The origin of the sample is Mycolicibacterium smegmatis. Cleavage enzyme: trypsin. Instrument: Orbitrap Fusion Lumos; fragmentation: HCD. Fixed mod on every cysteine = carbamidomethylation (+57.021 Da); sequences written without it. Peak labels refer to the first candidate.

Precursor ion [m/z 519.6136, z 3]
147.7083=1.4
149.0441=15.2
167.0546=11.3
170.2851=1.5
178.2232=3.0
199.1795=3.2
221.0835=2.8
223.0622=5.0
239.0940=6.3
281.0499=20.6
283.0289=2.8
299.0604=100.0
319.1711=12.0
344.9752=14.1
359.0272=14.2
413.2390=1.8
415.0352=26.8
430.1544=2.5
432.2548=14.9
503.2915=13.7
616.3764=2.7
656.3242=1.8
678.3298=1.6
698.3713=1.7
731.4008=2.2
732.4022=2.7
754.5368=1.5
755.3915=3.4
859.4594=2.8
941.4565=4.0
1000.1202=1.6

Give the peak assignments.
319.1711: y3 +GSR
432.2548: y4 +I
503.2915: y5 +A
616.3764: y6 +L
731.4008: y7 +D
859.4594: y9 +GA
413.2390: b4
698.3713: b7 +VDA
755.3915: b8 +G
941.4565: b10 +AD
199.1795: a2

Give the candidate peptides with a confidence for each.
LLDAVDAGADLAIGSR [99%]

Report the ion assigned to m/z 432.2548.
m/z 432.2548 = y4; the last 4 residues (IGSR), charge 1+.

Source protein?
Polyprenol monophosphomannose synthase (ppm1, A0QZ12), residues 126 to 141.

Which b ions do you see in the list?
b4, b7, b8 and b10.